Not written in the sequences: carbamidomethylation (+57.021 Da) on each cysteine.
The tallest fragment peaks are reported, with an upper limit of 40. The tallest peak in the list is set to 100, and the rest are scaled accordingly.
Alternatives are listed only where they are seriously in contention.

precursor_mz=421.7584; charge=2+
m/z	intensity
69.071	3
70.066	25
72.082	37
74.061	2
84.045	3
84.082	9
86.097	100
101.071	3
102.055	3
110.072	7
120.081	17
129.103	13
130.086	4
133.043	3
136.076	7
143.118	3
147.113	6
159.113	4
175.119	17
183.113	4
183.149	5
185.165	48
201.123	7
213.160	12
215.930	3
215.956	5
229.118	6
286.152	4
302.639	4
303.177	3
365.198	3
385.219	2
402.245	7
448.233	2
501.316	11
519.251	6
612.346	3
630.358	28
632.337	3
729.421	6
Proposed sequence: IVEVVQR, probability 99%
Theoretical neutral mass: 841.5022 Da
Precursor error: +0.1 ppm
Bond coverage: 6 of 6
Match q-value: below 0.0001
Precursor neutral mass: 841.502 Da
Ion assignments: imm V at 72.082; imm E-H2O at 84.045; imm L/I at 86.097; imm Q at 101.071; imm E at 102.055; y1 at 175.119; a2 at 185.165; internal VE-CO at 201.123; b2 at 213.160; internal VE at 229.118; y2-NH3 at 286.152; y2 at 303.177; y3-NH3 at 385.219; y3 at 402.245; y4 at 501.316; y5-H2O at 612.346; y5 at 630.358; y6 at 729.421

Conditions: The specimen is from Echinococcus multilocularis. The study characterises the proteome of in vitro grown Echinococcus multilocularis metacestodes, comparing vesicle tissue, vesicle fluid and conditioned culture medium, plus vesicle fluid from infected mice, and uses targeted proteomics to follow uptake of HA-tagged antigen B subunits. Recorded for this sample: material: metacestode vesicle tissue; method: nanoLC C18, Q Exactive, data-dependent label-free. Cleaved with trypsin. Fragmentation technique: HCD.